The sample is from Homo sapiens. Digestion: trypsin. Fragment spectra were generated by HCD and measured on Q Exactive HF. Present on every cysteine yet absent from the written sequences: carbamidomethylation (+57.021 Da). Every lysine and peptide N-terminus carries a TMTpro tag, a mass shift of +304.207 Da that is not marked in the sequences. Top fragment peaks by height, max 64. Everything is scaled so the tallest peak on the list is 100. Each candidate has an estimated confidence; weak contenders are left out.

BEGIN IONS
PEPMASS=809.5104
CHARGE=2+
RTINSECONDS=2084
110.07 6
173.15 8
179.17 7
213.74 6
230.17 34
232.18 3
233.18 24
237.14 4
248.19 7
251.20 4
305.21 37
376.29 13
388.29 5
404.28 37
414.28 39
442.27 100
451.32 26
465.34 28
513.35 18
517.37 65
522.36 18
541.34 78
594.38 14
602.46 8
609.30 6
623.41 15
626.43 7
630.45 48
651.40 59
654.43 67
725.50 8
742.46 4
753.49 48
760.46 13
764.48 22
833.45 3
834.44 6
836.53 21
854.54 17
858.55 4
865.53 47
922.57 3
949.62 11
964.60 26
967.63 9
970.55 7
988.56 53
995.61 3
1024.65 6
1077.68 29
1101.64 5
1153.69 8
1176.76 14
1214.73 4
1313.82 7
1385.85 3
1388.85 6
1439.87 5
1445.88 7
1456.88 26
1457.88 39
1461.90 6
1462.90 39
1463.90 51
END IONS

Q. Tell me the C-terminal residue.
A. The residue is lysine (K).

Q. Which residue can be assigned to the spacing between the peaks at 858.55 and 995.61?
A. That is a gap of 137.06, so it matches histidine (H) (residue mass 137.06).

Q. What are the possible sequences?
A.
- VLIPMHTAK (high)

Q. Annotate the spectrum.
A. y1 = 451.32, y2 = 522.36, y3 = 623.41, y4 = 760.46, y6 = 988.56, y7 = 1101.64, y8 = 1214.73, b1 = 404.28, b2 = 517.37, b3 = 630.45, b5 = 858.55, b6 = 995.61, y4-H2O = 742.46, y6-H2O = 970.55, a1 = 376.29, a3 = 602.46, immonium H = 110.07, whole tag = 305.21

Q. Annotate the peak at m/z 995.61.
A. The peak at m/z 995.61 is b6: the first 6 residues (VLIPMH), charge 1+.

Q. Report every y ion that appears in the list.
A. y1, y2, y3, y4, y6, y7 and y8.

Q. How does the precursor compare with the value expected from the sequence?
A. Taking 809.5039 as the calculated m/z, the error equals +8.0 ppm.